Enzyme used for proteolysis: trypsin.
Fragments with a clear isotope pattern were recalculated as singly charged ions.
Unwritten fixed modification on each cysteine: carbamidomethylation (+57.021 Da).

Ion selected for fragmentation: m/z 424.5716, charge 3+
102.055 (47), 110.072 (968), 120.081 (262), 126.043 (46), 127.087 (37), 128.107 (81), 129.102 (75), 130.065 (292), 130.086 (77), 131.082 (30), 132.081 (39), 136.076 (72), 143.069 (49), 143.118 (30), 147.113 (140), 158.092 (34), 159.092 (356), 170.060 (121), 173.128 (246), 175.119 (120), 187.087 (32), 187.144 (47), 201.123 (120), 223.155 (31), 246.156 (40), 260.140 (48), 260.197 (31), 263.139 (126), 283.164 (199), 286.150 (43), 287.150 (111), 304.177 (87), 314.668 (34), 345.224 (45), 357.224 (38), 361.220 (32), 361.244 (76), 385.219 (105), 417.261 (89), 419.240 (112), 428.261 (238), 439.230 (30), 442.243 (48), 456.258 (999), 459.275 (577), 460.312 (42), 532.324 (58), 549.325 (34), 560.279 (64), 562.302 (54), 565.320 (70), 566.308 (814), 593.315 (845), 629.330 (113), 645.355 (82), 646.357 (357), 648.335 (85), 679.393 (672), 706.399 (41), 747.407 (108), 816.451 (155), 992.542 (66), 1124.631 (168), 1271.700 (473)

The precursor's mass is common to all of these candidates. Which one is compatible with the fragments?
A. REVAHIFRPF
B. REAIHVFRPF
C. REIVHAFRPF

The answer is A, REVAHIFRPF. The counts of b and y ions that match are 10 for A, 5 for B and 5 for C.

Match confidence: 0.99
Peak assignments: 102.055 E immonium | 110.072 H immonium | 120.081 F immonium | 263.139 y2 | 286.150 b2 | 304.177 int FR | 357.224 a3 | 385.219 b3 | 417.261 int IFR | 419.240 y3 | 428.261 a4 | 439.230 b4-NH3 | 456.258 b4 | 565.320 a5 | 566.308 y4 | 593.315 b5 | 679.393 y5 | 706.399 b6 | 816.451 y6 | 992.542 b8-NH3 | 1271.700 precursor